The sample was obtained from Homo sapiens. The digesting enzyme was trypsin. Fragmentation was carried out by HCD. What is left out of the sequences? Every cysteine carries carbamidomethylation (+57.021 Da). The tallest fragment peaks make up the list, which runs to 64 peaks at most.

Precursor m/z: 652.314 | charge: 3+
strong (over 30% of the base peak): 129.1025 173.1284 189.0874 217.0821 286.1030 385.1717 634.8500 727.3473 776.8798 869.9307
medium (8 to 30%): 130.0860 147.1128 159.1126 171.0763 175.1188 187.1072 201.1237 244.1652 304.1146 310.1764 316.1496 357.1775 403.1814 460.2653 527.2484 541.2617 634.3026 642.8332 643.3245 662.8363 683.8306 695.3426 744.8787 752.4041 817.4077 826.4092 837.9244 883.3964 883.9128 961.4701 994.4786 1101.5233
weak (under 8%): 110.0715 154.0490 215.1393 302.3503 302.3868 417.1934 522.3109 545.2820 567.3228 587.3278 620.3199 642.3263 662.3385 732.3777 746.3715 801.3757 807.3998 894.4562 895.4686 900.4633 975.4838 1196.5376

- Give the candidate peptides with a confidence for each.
  SESVVSGLDSPAKTSSM(+15.99)EK [0.99]

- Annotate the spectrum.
  727.3473 [y14(2+)], 776.8798 [y15(2+)], 869.9307 [y17(2+)], 189.0874 [a2], 129.1025 [y1-18], 217.0821 [b2], 385.1717 [b4-18], 286.1030 [b3-18], 683.8306 [y13(2+)], 304.1146 [b3], 147.1128 [y1], 695.3426 [y14-64(2+)], 744.8787 [y15-64(2+)], 187.1072 [int SV], 541.2617 [y10(2+)], 634.3026 [y6-64], 159.1126 [int SV-28], 403.1814 [b4], 130.0860 [y1-17], 994.4786 [y9], 316.1496 [int ESV], 817.4077 [y16-18(2+)], 620.3199 [b13-18(2+)], 1196.5376 [y11]